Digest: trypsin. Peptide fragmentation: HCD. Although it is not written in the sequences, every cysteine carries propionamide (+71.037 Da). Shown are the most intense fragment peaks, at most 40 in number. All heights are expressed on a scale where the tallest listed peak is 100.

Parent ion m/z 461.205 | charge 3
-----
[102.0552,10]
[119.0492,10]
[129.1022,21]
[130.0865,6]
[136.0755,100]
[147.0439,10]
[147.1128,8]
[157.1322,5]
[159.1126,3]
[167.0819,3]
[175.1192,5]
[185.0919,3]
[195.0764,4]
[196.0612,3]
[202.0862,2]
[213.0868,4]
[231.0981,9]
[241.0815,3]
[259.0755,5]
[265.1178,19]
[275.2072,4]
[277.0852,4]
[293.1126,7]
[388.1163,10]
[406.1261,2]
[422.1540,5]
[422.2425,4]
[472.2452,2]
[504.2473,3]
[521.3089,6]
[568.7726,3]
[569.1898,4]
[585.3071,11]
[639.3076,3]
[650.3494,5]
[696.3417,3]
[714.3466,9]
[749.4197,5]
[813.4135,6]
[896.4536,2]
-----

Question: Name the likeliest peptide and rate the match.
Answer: YEEM[Oxidation]VEYM[Oxidation]KK - firm

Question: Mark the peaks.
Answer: y1+ at 147.1128; y2+ at 275.2072; y3+ at 422.2425; y4+ at 585.3071; y5+ at 714.3466; y6+ at 813.4135; b2+ at 293.1126; b3+ at 422.1540; b4+ at 569.1898; y1-H2O+ at 129.1022; y1-NH3+ at 130.0865; y4-CH4SO+ at 521.3089; y5-CH4SO+ at 650.3494; y5-H2O+ at 696.3417; y6-CH4SO+ at 749.4197; y7-CH4SO+ at 896.4536; a2+ at 265.1178; int. EM[Oxidation]-H2O at 259.0755; int. EM[Oxidation] at 277.0852; int. EEM[Oxidation]-H2O at 388.1163; int. EEM[Oxidation] at 406.1261; Imm-E at 102.0552; Imm-Y at 136.0755

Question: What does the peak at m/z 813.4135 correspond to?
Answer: Peak m/z 813.4135 -> y6+: the last 6 residues (VEYMKK), charge 1+.

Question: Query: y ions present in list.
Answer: y1, y2, y3, y4, y5 and y6.

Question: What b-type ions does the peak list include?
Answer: b2, b3 and b4.

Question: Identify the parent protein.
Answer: 14-3-3 domain-containing protein (PANT1444_LOCUS8583, A0A7S0HJF3, Phaeocystis antarctica), residues 16 to 25 (shared; other genes: 1).